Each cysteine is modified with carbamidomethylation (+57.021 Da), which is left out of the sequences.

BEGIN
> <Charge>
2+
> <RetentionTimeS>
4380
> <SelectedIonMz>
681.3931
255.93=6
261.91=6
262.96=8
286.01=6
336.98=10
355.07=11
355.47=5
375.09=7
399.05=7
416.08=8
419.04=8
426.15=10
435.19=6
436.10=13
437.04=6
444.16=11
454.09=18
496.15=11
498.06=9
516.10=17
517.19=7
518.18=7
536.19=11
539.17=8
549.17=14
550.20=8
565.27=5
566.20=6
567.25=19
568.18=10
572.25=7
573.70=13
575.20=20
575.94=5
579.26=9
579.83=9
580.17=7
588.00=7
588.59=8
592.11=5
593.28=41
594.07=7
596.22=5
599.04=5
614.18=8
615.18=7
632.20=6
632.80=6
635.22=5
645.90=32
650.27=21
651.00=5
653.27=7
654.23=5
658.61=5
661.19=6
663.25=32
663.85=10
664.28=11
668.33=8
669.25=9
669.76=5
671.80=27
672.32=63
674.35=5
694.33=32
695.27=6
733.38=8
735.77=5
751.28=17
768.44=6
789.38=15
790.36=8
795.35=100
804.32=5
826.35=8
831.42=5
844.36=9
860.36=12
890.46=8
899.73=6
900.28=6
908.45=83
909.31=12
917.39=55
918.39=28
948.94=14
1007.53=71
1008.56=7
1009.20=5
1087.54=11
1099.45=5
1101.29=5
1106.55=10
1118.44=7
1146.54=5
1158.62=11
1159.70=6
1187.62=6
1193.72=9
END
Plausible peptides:
* APSVVLTTGTFLR, probability 0.99
Chemical formula: C62H104N16O18 | Precursor error: +0.1 ppm | Matched intensity: 49% | Cleavages seen: 11 of 12 | Source protein: tRNA uridine 5-carboxymethylaminomethyl modification enzyme MnmG (mnmG, A0A7Y2R1Q5) | Measured neutral mass: 1360.772 Da | Order taken from the database: F11-L12
Interpreted peaks: 795.35: y7; 908.45: y8; 1007.53: y9; 672.32: p-18^2; 593.28: y5; 694.33: y6; 645.90: y12^2; 650.27: b7-18; 575.20: y5-18; 567.25: b6; 454.09: b5; 751.28: b8-18; 436.10: b5-18; 909.31: y8 iso1; 355.07: b4; 536.19: y4; 1106.55: y10; 426.15: a5; 1193.72: y11; 668.33: b7; 890.46: y8-18; 826.35: b9; 1008.56: y9 iso1; 695.27: y6 iso1; 435.19: y3; 1187.62: b12

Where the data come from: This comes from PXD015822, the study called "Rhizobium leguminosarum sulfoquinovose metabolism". This sample is of Rhizobium cf. leguminosarum origin. Recorded for this sample: material: whole cell lysate; treatment: sulfoquinovose. Digest: trypsin. Acquired on LTQ Orbitrap Elite with CID. Fragment masses are of low resolution, good to about 0.5 m/z.